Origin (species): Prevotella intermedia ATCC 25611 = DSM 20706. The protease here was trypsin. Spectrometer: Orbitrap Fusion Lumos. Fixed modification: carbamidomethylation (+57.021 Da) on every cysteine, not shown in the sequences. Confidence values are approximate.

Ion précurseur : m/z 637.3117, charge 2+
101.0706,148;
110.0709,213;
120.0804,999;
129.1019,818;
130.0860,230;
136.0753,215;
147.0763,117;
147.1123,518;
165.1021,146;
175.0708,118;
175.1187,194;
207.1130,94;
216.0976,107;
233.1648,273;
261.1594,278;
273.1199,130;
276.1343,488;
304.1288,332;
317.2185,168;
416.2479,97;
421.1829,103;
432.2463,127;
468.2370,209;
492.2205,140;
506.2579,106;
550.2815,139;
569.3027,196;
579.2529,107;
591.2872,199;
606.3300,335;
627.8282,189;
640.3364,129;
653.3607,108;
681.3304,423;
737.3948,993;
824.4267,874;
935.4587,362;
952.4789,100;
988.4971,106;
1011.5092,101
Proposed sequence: SSFQSPAHN[Deamidated]AVK, secure
Molecular formula: C55H84N16O19; Monoisotopic mass: 1272.6099 Da; Error: -0.8 ppm; Intensity explained: 73%; Bonds covered: 9 of 11; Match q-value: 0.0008; Observed mass: 1272.609 Da
Marked peaks: imm(Q) (101.0706); imm(H) (110.0709); imm(F) (120.0804); y1-H2O (129.1019); y1-NH3 (130.0860); a2 (147.0763); y1 (147.1123); b2 (175.0708); internal-QS (216.0976); internal-FQ (276.1343); b3-H2O (304.1288); y3 (317.2185); internal-PAHN[Deamidated] (421.1829); y4 (432.2463); y9-NH3²⁺ (468.2370); internal-PAHN[Deamidated]A (492.2205); y10²⁺ (550.2815); y5 (569.3027); internal-PAHN[Deamidated]AV (591.2872); y6 (640.3364); y7 (737.3948); y8 (824.4267); y9-NH3 (935.4587); y9 (952.4789)